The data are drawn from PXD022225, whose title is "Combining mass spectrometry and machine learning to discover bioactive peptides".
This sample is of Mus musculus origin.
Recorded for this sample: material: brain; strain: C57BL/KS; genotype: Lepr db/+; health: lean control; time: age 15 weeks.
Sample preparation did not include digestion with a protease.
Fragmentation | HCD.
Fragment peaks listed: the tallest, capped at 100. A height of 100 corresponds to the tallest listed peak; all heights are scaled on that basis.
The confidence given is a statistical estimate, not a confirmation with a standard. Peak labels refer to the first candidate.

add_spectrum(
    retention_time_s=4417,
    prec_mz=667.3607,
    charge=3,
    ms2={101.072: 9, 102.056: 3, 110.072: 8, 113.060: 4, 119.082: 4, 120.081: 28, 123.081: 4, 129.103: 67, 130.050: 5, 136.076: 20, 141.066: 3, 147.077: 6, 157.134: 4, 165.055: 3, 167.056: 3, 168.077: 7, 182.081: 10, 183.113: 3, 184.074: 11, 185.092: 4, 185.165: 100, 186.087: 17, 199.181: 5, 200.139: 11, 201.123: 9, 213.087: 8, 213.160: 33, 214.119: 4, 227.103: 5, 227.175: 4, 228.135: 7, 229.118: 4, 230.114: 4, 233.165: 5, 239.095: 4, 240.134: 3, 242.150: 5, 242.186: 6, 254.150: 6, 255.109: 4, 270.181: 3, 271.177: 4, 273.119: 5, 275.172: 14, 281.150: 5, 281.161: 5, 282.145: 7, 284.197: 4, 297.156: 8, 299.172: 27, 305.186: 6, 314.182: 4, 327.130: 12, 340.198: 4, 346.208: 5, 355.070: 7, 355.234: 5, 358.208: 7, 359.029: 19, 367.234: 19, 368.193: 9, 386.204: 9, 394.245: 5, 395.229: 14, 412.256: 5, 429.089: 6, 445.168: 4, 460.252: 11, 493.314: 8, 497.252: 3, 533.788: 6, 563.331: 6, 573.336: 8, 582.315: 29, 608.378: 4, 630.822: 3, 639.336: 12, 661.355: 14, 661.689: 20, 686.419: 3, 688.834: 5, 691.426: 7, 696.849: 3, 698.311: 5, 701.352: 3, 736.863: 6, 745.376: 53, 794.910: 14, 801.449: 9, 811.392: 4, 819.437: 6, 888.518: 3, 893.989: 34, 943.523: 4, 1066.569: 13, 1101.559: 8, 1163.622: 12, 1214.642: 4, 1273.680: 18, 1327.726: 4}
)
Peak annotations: a(1) (101.07) | imm(F) (120.08) | imm(Y) (136.08) | b(2)-H2O (168.08) | b(2) (186.09) | a(3) (271.18) | b(3)-H2O (281.16) | b(3)-NH3 (282.15) | int(GLI) (284.20) | b(3) (299.17) | int(PDN) (327.13) | b(4)-H2O (394.25) | b(4)-NH3 (395.23) | b(4) (412.26) | b(5)-H2O (493.31) | y(9)++ (533.79) | y(5) (563.33) | y(10)++ (582.32) | b(6) (608.38) | y(11)-NH3++ (630.82) | y(11)++ (639.34) | parent-H2O+++ (661.36) | parent-NH3+++ (661.69) | y(6) (691.43) | y(12)++ (696.85) | y(13)-NH3++ (736.86) | y(13)++ (745.38) | y(14)++ (794.91) | b(8)-H2O (819.44) | y(9) (1066.57) | y(10) (1163.62)
Possible identities:
1. QGLIVPDNPPYDKGAFRI, probability 0.99
Theoretical neutral mass: 1999.0527 Da | Precursor error: +3.8 ppm | Cleavages seen: 10 of 17 | Protein: Ubiquitin-conjugating enzyme E2 L3 (Ube2l3, P68037) | Position in protein: 36-53 | Organism: Mus musculus | Measured neutral mass: 1999.060 Da | Residues whose order the peaks leave open: Q1-G2, P10-D12, G14-I18